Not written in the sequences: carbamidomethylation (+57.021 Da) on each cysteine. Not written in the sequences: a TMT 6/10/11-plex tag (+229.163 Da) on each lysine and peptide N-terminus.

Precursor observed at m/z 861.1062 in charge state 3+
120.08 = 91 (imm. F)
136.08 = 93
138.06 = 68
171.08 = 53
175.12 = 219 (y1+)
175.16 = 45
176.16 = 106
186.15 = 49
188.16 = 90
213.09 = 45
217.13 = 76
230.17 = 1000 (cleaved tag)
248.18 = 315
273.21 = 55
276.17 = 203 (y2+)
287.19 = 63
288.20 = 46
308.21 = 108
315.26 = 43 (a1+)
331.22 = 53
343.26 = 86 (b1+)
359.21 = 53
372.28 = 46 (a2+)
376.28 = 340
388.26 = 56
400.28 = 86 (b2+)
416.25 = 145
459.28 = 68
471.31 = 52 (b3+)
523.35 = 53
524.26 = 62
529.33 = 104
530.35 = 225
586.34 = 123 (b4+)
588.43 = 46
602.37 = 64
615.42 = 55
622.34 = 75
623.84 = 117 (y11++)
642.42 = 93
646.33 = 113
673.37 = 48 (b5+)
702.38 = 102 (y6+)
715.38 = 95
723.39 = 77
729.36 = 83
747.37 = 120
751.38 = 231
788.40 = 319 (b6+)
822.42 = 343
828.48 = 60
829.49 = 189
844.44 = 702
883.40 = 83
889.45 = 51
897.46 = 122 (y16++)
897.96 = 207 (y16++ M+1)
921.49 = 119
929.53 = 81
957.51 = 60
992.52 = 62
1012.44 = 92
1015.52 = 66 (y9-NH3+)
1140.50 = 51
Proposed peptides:
- LGADSDPFSTDTLSSRPLSETR: strong
Modifications: only the fixed ones; Molecular formula: C106[13C]4H178N29[15N]O41; Precursor error: +3.8 ppm; Source protein: Ankyrin repeat and IBR domain-containing protein 1 (Ankib1, Q6ZPS6); Measured neutral mass: 2580.297 Da; Stretches of unproven order: P7-D11, T12-R16, P17-E20
Probably co-isolated: TQYEAVATSNM(+15.99)QETEEWYR, 3+, precursor 861.06. Ions: 459.28 (b2+) | 524.26 (y3+) | 622.34 (b3+) | 751.38 (b4+) | 822.42 (b5+) | 883.40 (y6+) | 921.49 (b6+) | 992.52 (b7+) | 1012.44 (y7+) | 1140.50 (y8+)

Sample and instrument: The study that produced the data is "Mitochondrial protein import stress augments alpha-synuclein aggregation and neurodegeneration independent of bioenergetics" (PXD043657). Sample organism: Mus musculus. Sample conditions: material: spinal cord, Triton X-100 insoluble fraction; extract: 0.5% Triton X-100 insoluble fraction. Cleavage enzyme: trypsin. MS instrument: Orbitrap Fusion Lumos.